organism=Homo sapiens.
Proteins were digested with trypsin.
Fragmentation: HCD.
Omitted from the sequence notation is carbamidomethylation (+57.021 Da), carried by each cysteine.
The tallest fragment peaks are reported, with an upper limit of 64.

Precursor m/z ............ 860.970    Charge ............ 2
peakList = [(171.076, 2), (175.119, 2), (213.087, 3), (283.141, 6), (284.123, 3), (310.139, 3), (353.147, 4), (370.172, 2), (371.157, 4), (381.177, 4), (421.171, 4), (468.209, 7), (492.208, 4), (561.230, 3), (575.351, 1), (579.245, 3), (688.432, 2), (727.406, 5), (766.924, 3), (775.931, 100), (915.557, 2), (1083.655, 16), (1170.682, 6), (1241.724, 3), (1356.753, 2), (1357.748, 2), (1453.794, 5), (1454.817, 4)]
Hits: {"[+42.0106]-QPPDASPANLLTSLVR": "99%"}
PTMs: acetylation on the N-terminus; Bonds covered: 10 of 15; Source protein: Nuclear receptor subfamily 4immunitygroup A member 1 (NR4A1, P22736); Species: Homo sapiens; Residues the ladder does not order: P7-A8, N9-L10, T12-V15
Peak annotations: 171.076 = b1, 175.119 = y1, 213.087 = int. PD, 283.141 = int. PAN, 284.123 = int. PDA, 310.139 = int. PPD, 370.172 = int. SPAN, 371.157 = int. PDAS, 381.177 = int. PPDA, 468.209 = int. PPDAS, 575.351 = y5, 688.432 = y6, 727.406 = y14²⁺, 766.924 = y15-H2O²⁺, 775.931 = y15²⁺, 915.557 = y8, 1083.655 = y10, 1170.682 = y11, 1241.724 = y12, 1356.753 = y13, 1357.748 = y13 M+1, 1453.794 = y14